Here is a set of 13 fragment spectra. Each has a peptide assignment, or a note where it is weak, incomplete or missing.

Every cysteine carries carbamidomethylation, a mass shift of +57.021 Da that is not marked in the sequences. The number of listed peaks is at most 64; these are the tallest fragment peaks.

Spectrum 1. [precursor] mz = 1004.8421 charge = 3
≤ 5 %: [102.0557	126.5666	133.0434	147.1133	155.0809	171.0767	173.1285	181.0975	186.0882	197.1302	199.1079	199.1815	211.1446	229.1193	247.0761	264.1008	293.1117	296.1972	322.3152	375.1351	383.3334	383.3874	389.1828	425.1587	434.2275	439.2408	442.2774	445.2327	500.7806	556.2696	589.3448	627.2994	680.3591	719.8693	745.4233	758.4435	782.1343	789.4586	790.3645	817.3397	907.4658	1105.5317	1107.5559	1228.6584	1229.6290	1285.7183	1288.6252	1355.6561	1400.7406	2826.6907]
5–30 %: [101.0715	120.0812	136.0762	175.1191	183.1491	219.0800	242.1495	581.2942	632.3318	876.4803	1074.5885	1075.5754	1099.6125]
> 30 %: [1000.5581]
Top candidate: DMQWGQALQLLDASNGPLPTPVVFTEGK
Certainty: 0.90
Explained peaks: 101.0715 (immonium Q) | 102.0557 (immonium E) | 120.0812 (immonium F) | 147.1133 (y1) | 219.0800 (a2) | 247.0761 (b2) | 296.1972 (internal PVV) | 375.1351 (b3) | 434.2275 (y4) | 581.2942 (y5) | 680.3591 (y6) | 817.3397 (b7) | 876.4803 (y8) | 1074.5885 (y10)

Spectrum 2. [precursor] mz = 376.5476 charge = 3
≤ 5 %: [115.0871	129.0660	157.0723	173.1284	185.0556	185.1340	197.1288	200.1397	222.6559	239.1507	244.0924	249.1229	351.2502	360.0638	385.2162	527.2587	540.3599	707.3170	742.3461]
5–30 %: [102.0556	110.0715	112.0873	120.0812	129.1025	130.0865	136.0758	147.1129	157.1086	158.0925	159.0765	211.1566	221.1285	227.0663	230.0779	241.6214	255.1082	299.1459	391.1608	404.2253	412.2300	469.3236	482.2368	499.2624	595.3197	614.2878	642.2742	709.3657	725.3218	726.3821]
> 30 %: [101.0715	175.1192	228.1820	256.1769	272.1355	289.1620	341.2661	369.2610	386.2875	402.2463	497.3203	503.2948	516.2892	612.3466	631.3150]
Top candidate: RVLQDNINR
Certainty: 0.99
Explained peaks: 101.0715 (immonium Q) | 112.0873 (immonium R-NH3) | 120.0812 (b2-NH3++) | 157.1086 (y1-H2O) | 158.0925 (y1-NH3) | 175.1192 (y1) | 185.1340 (b3++) | 228.1820 (a2) | 230.0779 (internal DN) | 239.1507 (b2-NH3) | 244.0924 (internal QD) | 256.1769 (b2) | 272.1355 (y2-NH3) | 289.1620 (y2) | 341.2661 (a3) | 351.2502 (b3-H2O) | 369.2610 (b3) | 385.2162 (y3-NH3) | 402.2463 (y3) | 469.3236 (a4) | 497.3203 (b4) | 499.2624 (y4-NH3) | 516.2892 (y4) | 595.3197 (b5-NH3) | 612.3466 (b5) | 614.2878 (y5-NH3) | 631.3150 (y5) | 709.3657 (b6-NH3) | 742.3461 (y6-NH3)

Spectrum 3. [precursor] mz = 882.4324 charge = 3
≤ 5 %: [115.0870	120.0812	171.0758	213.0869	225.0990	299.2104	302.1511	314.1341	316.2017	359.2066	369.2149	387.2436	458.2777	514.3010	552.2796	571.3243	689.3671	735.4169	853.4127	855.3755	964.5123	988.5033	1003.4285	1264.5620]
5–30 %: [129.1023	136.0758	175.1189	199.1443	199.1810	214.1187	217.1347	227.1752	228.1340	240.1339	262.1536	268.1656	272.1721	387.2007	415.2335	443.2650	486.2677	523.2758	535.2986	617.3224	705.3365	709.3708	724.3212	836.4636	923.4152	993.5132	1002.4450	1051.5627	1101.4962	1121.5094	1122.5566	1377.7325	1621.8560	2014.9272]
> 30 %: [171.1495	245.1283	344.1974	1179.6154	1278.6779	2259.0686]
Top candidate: VVSTPFGINGLECYDGNLSVNHPR
Certainty: 0.90
Explained peaks: 120.0812 (immonium F) | 136.0758 (immonium Y) | 171.1495 (a2) | 175.1189 (y1) | 199.1443 (b2) | 268.1656 (b3-H2O) | 272.1721 (y2) | 302.1511 (internal PFG) | 369.2149 (b4-H2O) | 415.2335 (internal PFGI) | 523.2758 (y4) | 709.3708 (y6) | 993.5132 (y9) | 1121.5094 (y20-NH3++) | 2014.9272 (y18) | 2259.0686 (y20)

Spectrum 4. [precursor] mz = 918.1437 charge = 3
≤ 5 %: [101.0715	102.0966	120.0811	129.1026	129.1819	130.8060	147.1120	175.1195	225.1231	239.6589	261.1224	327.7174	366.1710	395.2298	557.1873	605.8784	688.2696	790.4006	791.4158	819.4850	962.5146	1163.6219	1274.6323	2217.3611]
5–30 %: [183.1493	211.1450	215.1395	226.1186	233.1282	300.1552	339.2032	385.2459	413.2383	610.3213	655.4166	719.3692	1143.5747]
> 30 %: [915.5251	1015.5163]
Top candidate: ELGLPEGSGPILTTIMGAPGAAGANSGVSK
Certainty: 0.90
Explained peaks: 129.1026 (y1-H2O) | 147.1120 (y1) | 183.1493 (internal LP-CO) | 211.1450 (internal LP) | 215.1395 (a2) | 225.1231 (b2-H2O) | 226.1186 (internal GAP) | 300.1552 (b3) | 385.2459 (a4) | 395.2298 (b4-H2O) | 413.2383 (b4) | 719.3692 (y8) | 790.4006 (y9) | 1015.5163 (y12) | 1143.5747 (y14) | 1163.6219 (b12) | 1274.6323 (y15)

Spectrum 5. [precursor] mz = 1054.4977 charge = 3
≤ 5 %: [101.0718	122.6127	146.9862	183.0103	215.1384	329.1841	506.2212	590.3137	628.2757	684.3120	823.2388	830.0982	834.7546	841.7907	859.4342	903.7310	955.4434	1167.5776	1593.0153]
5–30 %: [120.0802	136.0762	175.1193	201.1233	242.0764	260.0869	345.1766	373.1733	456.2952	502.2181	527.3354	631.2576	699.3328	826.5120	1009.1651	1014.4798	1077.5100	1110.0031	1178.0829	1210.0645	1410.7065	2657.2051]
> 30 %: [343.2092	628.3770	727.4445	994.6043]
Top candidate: GSDIEELTVFEESHNAM(ox)M(ox)DPAVVTALPAR
Certainty: 0.90
Explained peaks: 120.0802 (immonium F) | 175.1193 (y1) | 201.1233 (internal TV) | 215.1384 (internal LT) | 242.0764 (b3-H2O) | 260.0869 (b3) | 343.2092 (y3) | 345.1766 (a4) | 373.1733 (b4) | 456.2952 (y4) | 502.2181 (b5) | 527.3354 (y5) | 628.3770 (y6) | 631.2576 (b6) | 727.4445 (y7) | 826.5120 (y8) | 994.6043 (y10)

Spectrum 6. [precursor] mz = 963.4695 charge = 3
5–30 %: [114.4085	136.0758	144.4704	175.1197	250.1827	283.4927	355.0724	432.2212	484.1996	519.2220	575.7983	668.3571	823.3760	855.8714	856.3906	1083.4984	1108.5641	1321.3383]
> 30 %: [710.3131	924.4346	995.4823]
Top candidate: AGSYGTPGLAITDIGNEYIATIYDQER
Certainty: 0.60
Explained peaks: 136.0758 (immonium Y) | 175.1197 (y1) | 432.2212 (y3) | 519.2220 (b6-H2O) | 710.3131 (y5) | 995.4823 (y8) | 1108.5641 (y9)

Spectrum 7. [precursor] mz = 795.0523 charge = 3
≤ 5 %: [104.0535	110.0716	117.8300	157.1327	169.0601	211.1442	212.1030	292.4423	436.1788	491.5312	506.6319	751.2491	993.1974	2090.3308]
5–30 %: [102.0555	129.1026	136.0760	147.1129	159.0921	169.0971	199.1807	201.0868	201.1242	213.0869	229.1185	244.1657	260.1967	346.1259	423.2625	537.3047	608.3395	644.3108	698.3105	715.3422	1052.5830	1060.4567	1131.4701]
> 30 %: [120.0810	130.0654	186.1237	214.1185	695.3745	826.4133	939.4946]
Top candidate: NVSSGNGVTEDAEAIIMSANYLK
Certainty: 0.99
Explained peaks: 102.0555 (immonium E) | 104.0535 (immonium M) | 129.1026 (y1-H2O) | 136.0760 (immonium Y) | 147.1129 (y1) | 186.1237 (a2) | 201.0868 (internal AE) | 201.1242 (internal VT) | 214.1185 (b2) | 260.1967 (y2) | 346.1259 (internal TED) | 423.2625 (y3) | 537.3047 (y4) | 608.3395 (y5) | 695.3745 (y6) | 698.3105 (b8-NH3) | 715.3422 (b8) | 826.4133 (y7) | 939.4946 (y8) | 1052.5830 (y9) | 1060.4567 (b11)

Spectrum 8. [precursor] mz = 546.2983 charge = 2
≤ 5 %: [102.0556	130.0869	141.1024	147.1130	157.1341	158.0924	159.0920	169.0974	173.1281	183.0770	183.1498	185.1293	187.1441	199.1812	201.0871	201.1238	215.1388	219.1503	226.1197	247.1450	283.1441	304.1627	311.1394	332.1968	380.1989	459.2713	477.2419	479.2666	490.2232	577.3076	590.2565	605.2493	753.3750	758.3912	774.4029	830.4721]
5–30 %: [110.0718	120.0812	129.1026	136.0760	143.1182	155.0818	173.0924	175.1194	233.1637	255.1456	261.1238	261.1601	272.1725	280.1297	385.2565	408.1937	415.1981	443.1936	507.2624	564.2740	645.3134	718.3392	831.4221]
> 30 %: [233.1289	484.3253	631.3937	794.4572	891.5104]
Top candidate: EAPYFVIPR
Certainty: 0.99
Explained peaks: 102.0556 (a1) | 120.0812 (immonium F) | 136.0760 (immonium Y) | 141.1024 (internal AP-CO) | 158.0924 (y1-NH3) | 169.0974 (internal AP) | 173.0924 (a2) | 175.1194 (y1) | 183.0770 (b2-H2O) | 201.0871 (b2) | 219.1503 (internal FV-CO) | 233.1289 (internal PY-CO) | 247.1450 (internal FV) | 255.1456 (y2-NH3) | 261.1238 (internal PY) | 272.1725 (y2) | 280.1297 (b3-H2O) | 283.1441 (internal YF-CO) | 311.1394 (internal YF) | 385.2565 (y3) | 408.1937 (internal PYF) | 443.1936 (b4-H2O) | 484.3253 (y4) | 507.2624 (internal PYFV) | 590.2565 (b5-H2O) | 631.3937 (y5) | 794.4572 (y6) | 891.5104 (y7)

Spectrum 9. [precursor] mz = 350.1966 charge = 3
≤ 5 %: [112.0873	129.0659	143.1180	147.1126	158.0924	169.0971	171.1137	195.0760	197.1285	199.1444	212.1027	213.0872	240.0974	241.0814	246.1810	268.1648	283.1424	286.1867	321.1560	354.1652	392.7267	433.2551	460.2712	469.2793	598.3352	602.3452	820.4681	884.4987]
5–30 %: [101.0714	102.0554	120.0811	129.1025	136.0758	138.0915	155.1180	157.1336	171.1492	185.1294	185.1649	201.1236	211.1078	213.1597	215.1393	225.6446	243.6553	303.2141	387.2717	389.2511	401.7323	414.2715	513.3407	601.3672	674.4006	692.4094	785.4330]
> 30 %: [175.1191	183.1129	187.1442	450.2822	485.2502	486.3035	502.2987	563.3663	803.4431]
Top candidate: EVQELFKR
Certainty: 0.99
Explained peaks: 101.0714 (immonium Q) | 102.0554 (a1) | 112.0873 (immonium R-NH3) | 120.0811 (immonium F) | 158.0924 (y1-NH3) | 175.1191 (y1) | 201.1236 (a2) | 211.1078 (b2-H2O) | 225.6446 (y3++) | 286.1867 (y2-NH3) | 303.2141 (y2) | 401.7323 (y6-H2O++) | 433.2551 (y3-NH3) | 450.2822 (y3) | 460.2712 (y7++) | 563.3663 (y4) | 674.4006 (y5-H2O) | 692.4094 (y5) | 803.4431 (y6-NH3) | 820.4681 (y6)

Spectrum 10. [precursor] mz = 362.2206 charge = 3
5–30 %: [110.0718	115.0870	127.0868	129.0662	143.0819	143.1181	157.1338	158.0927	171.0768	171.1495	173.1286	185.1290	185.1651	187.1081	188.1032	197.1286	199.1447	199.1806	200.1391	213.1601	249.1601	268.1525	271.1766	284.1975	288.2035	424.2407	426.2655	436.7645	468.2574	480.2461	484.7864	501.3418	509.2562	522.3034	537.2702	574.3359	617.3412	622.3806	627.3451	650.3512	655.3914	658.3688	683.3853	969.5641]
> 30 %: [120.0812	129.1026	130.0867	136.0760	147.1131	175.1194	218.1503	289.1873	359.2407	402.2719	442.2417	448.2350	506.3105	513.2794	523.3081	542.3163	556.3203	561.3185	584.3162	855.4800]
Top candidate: GRLDAAVIAAK
Certainty: 0.99
Explained peaks: 129.1026 (y1-H2O) | 130.0867 (y1-NH3) | 147.1131 (y1) | 200.1391 (y2-H2O) | 218.1503 (y2) | 271.1766 (y3-H2O) | 284.1975 (internal AVI) | 289.1873 (y3) | 402.2719 (y4) | 442.2417 (b4) | 501.3418 (y5) | 513.2794 (b5) | 556.3203 (a6) | 584.3162 (b6) | 655.3914 (a7) | 683.3853 (b7)

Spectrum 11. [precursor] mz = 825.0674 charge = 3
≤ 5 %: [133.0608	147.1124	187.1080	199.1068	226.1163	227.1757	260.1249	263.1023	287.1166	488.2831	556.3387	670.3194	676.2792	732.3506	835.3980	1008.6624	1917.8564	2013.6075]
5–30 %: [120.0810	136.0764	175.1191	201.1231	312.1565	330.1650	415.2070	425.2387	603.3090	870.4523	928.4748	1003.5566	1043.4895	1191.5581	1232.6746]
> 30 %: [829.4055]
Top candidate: DITLLQDAPGCVFDVPEDVVDR
Certainty: 0.90
Explained peaks: 120.0810 (immonium F) | 175.1191 (y1) | 201.1231 (a2) | 226.1163 (internal APG) | 227.1757 (internal LL) | 263.1023 (internal FD) | 312.1565 (b3-H2O) | 330.1650 (b3) | 415.2070 (y7++) | 425.2387 (b4-H2O) | 488.2831 (y4) | 556.3387 (b5) | 603.3090 (y5) | 676.2792 (internal PGCVFD) | 732.3506 (y6) | 829.4055 (y7) | 870.4523 (b8) | 928.4748 (y8) | 1043.4895 (y9) | 1917.8564 (y17)

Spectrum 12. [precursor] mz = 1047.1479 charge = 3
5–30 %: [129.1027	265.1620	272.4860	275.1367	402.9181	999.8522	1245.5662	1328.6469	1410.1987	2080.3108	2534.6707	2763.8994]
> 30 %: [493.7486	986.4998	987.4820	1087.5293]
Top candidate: KVPDAAEGCSVMCCVFGALTPETLENQR
Certainty: 0.60
Explained peaks: 493.7486 (y8++) | 986.4998 (y8) | 1087.5293 (y9) | 1245.5662 (b12)

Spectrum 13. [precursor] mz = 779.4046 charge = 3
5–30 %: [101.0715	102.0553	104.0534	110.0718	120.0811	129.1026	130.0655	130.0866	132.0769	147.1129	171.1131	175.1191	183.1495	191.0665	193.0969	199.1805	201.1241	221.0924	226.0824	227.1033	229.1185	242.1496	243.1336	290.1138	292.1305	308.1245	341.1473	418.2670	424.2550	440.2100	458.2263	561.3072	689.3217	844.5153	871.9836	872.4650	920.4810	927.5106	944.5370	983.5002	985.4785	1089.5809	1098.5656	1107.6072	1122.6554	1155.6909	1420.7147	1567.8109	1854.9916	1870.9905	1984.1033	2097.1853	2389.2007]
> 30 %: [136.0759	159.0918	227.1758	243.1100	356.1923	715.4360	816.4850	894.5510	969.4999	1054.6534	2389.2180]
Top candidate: VEGTAVGELELMYQTPTVATVK
Certainty: 0.90
Explained peaks: 101.0715 (immonium Q) | 102.0553 (immonium E) | 104.0534 (immonium M) | 129.1026 (y1-H2O) | 130.0866 (y1-NH3) | 136.0759 (immonium Y) | 147.1129 (y1) | 201.1241 (a2) | 229.1185 (b2) | 418.2670 (y4) | 440.2100 (b5-H2O) | 458.2263 (b5) | 715.4360 (y7) | 816.4850 (y8) | 927.5106 (y9-NH3) | 944.5370 (y9) | 985.4785 (b10) | 1098.5656 (b11) | 1107.6072 (y10)

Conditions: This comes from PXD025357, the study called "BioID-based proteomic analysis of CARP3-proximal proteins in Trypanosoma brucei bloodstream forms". The sample under study is from Trypanosoma brucei. Digested with trypsin. Instrument = Q Exactive. These are deconvoluted peaks, so an ion of higher charge, the precursor included, can appear at its 1+ m/z.